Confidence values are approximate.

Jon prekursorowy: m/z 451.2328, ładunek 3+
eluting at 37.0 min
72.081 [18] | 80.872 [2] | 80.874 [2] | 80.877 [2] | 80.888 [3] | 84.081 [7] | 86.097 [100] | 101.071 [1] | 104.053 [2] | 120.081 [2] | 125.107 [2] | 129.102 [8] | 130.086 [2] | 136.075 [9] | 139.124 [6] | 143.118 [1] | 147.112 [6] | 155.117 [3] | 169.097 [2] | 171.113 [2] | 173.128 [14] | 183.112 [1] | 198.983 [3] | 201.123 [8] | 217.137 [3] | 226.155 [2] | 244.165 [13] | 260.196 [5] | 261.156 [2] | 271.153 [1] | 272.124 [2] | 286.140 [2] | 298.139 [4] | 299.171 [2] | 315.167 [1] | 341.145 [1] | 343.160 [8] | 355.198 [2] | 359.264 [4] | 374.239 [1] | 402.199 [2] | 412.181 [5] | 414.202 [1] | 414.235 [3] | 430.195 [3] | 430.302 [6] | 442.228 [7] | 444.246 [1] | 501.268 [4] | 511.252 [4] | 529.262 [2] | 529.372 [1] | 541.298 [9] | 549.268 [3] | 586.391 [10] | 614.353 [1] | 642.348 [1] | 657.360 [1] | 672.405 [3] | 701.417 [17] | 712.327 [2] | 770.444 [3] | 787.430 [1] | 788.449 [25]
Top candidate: KTGDFYVPAEPK (very strong, 99%)
Mods: none; Intensity explained: 23%; Bond coverage: 7 of 11; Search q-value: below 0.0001
Fragment ions:
72.081 [18] <imm(V)> | 80.872 [2] <?> | 80.874 [2] <?> | 80.877 [2] <?> | 80.888 [3] <?> | 84.081 [7] <imm(K-NH3)> | 86.097 [100] <?> | 101.071 [1] <?> | 104.053 [2] <?> | 120.081 [2] <imm(F)> | 125.107 [2] <?> | 129.102 [8] <y1-H2O> | 130.086 [2] <y1-NH3> | 136.075 [9] <imm(Y)> | 139.124 [6] <?> | 143.118 [1] <?> | 147.112 [6] <y1> | 155.117 [3] <?> | 169.097 [2] <?> | 171.113 [2] <?> | 173.128 [14] <?> | 183.112 [1] <?> | 198.983 [3] <?> | 201.123 [8] <?> | 217.137 [3] <?> | 226.155 [2] <y2-H2O> | 244.165 [13] <y2> | 260.196 [5] <?> | 261.156 [2] <?> | 271.153 [1] <y5++> | 272.124 [2] <?> | 286.140 [2] <?> | 298.139 [4] <?> | 299.171 [2] <?> | 315.167 [1] <?> | 341.145 [1] <?> | 343.160 [8] <?> | 355.198 [2] <y3-H2O> | 359.264 [4] <?> | 374.239 [1] <?> | 402.199 [2] <b4> | 412.181 [5] <?> | 414.202 [1] <?> | 414.235 [3] <?> | 430.195 [3] <?> | 430.302 [6] <?> | 442.228 [7] <?> | 444.246 [1] <y4> | 501.268 [4] <?> | 511.252 [4] <?> | 529.262 [2] <?> | 529.372 [1] <?> | 541.298 [9] <y5> | 549.268 [3] <b5> | 586.391 [10] <?> | 614.353 [1] <?> | 642.348 [1] <?> | 657.360 [1] <?> | 672.405 [3] <?> | 701.417 [17] <?> | 712.327 [2] <b6> | 770.444 [3] <?> | 787.430 [1] <?> | 788.449 [25] <?>

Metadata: The sample originates from Schistosoma mansoni. The sample: material: esophageal fragment of adult worm; time: adult, 45 days after mouse infection. Proteolysis was carried out with trypsin. MS instrument: Q Exactive HF.